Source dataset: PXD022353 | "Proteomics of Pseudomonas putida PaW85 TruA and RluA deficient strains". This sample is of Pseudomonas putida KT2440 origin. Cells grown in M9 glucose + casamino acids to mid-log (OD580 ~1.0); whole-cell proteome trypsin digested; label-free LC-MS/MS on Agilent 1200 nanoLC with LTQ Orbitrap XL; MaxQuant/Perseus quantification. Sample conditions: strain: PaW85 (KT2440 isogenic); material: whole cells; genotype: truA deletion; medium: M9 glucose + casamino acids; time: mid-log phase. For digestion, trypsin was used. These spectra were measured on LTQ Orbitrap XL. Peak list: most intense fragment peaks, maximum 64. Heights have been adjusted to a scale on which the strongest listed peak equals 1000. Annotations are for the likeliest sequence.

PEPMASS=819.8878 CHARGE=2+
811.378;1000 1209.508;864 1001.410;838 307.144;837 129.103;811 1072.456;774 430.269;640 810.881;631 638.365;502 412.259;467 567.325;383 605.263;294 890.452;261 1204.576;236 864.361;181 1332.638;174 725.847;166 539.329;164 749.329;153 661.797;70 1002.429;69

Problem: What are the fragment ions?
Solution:
m/z 307.144: y2
m/z 749.329: y6
m/z 864.361: y7
m/z 1001.410: y8
m/z 1072.456: y9
m/z 1209.508: y10
m/z 605.263: y10++
m/z 661.797: y11++
m/z 725.847: y12++
m/z 430.269: b4
m/z 567.325: b5
m/z 638.365: b6
m/z 890.452: b8
m/z 1204.576: b11
m/z 1332.638: b12
m/z 129.103: y1-H2O
m/z 412.259: b4-H2O
m/z 539.329: a5
m/z 810.881: precursor-H2O++
m/z 811.378: precursor-NH3++

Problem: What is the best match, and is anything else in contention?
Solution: STKLHAHDEANQC[Carbamidomethyl]K
How sure: high, 99%
Alternative assignments: n/a

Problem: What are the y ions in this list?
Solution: y2, y6, y7, y8, y9, y10, y11 and y12.

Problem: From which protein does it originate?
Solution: Small ribosomal subunit protein uS17 (rpsQ, Q88QM6), residues 44 to 57.

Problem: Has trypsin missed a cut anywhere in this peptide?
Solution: 1 skipped, after K3.